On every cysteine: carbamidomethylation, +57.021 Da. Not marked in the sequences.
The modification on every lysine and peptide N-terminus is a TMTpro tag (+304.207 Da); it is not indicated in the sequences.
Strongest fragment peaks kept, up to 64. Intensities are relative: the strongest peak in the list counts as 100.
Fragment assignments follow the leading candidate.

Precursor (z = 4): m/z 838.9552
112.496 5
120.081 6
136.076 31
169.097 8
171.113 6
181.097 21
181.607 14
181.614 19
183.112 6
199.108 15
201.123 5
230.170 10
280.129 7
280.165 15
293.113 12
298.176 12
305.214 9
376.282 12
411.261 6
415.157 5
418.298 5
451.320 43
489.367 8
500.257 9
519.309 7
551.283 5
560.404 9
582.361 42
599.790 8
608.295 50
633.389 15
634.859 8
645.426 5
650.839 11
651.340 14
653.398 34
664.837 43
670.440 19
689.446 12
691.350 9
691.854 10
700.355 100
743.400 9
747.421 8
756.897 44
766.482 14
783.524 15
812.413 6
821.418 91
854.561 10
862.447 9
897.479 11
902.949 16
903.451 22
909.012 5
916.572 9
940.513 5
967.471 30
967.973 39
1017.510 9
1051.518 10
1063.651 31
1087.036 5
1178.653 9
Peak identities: imm. Y = 136.076, internal AV = 171.113, internal PT-H2O = 181.097, internal TV-H2O = 183.112, internal PT = 199.108, internal TV = 201.123, internal VPT-H2O = 280.165, internal EY = 293.113, internal VPT = 298.176, tag ion = 305.214, internal PTVL = 411.261, y1 = 451.320, b6++ = 500.257, b2 = 519.309, y2 = 582.361, b8++ = 608.295, y3 = 653.398, b9++ = 664.837, b10-H2O++ = 691.350, b10-H2O++ isotope = 691.854, b10++ = 700.355, b4 = 747.421, b11++ = 756.897, y4 = 766.482, b12-H2O++ = 812.413, b12++ = 821.418, b5 = 862.447, b13++ = 902.949, b13++ isotope = 903.451, b14++ = 967.471, b14++ isotope = 967.973, b16-H2O++ = 1051.518, y7 = 1063.651, b17-H2O++ = 1087.036
First choice: VDIDDHTDLAIEYEVSAVPTVLAMK
How sure: 99%
Modified residues: only the fixed ones
Elemental formula: C137[13C]14H244N30[15N]4O48S
Monoisotopic mass: 3351.7769 Da
Precursor error: +4.4 ppm
Intensity explained: 74%
Backbone bonds with an ion: 16 of 24
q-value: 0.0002
Source protein: Thioredoxin, mitochondrial (TXN2, Q99757)
Residues: 116-140
Species: Homo sapiens
Precursor neutral mass: 3351.792 Da
Order not shown by the fragments: V1-D2, I3-D4, T7-D8, V15-V18, P19-V21

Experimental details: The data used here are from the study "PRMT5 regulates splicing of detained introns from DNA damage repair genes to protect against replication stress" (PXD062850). Species: Homo sapiens. Conditions of this sample: material: Merkel cell carcinoma cells. Proteolysis: trypsin. For these measurements the instrument was Orbitrap Eclipse and fragmentation was done by HCD.